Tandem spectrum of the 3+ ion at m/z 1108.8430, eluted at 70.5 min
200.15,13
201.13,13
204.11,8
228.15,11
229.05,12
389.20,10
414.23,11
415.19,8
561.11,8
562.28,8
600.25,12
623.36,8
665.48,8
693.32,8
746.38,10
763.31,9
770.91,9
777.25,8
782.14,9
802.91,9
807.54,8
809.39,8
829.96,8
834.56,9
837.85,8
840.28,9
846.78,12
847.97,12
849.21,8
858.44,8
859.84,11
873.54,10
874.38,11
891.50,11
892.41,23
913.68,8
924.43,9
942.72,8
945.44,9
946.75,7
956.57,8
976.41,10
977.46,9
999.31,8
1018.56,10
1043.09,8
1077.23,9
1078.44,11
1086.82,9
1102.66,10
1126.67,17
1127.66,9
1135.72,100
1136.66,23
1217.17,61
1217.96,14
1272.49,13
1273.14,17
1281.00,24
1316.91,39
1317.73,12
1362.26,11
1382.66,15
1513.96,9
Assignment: N[Deamidated]LADFMAQYPATNVEVAGHTDSVGPDAYNQK
Estimated confidence: low
Competing matches: NLADFMAQYPATN[Deamidated]VEVAGHTDSVGPDAYNQK - very low
The fragments leave the site open.
What each peak is under the best match: b2 (229.05), y3 (389.20), y5 (623.36), b6 (693.32), b7-H2O (746.38), y16 2+ (829.96), y8 or b8 (892.41), y10 (1078.44), y21 2+ (1086.82), y22-H2O 2+ (1126.67), y22 2+ (1135.72), y23 2+ or b23 2+ (1217.17), y24 2+ (1281.00), y25 2+ (1316.91)

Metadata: Cleavage enzyme: trypsin. Measured on Orbitrap Fusion (HCD). Fragment m/z values are accurate only to about 0.5.